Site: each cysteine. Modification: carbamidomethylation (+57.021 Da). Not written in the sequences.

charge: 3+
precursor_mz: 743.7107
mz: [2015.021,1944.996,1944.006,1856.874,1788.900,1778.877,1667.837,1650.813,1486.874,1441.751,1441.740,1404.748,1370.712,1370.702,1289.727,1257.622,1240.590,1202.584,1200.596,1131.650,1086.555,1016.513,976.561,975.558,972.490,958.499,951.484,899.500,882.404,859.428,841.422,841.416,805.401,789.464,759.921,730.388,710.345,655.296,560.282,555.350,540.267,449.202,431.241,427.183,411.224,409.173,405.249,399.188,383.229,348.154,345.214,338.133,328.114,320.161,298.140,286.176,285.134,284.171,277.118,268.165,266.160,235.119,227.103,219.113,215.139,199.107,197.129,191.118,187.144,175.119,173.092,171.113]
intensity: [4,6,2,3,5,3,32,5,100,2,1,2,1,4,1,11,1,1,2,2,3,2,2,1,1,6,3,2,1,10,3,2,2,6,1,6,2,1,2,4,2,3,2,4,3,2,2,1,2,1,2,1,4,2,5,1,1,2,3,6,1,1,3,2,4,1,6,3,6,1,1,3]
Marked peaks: y2+ +HK 284.171; y3+ +F 431.241; y4+ +E 560.282; y6+ +GL 730.388; y8+ +VE 958.499; y9+ +Q 1086.555; y10+ +N 1200.596; y11+ +G 1257.622; y13+ +AL 1441.740; y15+ +PE 1667.837; b2+ +IT 215.139; b3+ +A 286.176; b13+ 1370.702; y2-H2O+ 266.160; y7-H2O+ 841.422; y11-NH3+ 1240.590; y15-NH3+ 1650.813; y16-H2O+ 1778.877; b2-H2O+ 197.129; b3-H2O+ 268.165; b8-H2O+ 841.416; a2+ 187.144; PEA internal 298.140; TAF internal 320.161; AFE internal 348.154; PEAL internal 411.224; EPEA internal 427.183; TAFE internal 449.202
Best match: ITAFEPEALGNQVEGLEFHK
Confidence: high, 99%
Modified residues: none
Error: -0.5 ppm
Matched intensity: 39%
Bond coverage: 13 of 19
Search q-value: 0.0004
Species: Nematostella vectensis
Precursor neutral mass: 2228.110 Da
Order not shown by the fragments: I1-T2, F4-E5, P6-E7, A8-L9, G15-L16, H19-K20

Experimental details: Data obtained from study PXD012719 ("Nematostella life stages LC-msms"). Origin (species): Nematostella vectensis. The study compares proteomes, especially toxin abundances, across life stages of the sea anemone Nematostella vectensis. Unfertilized eggs (4 replicates) were re-run separately from other stages to avoid carry-over of abundant adult toxins, and one adult female sample was re-run for comparability with the earlier dataset. Proteolysis was carried out with trypsin. The data come from Q Exactive. Fragment peaks have been charge-reduced to 1+ wherever their charge could be determined.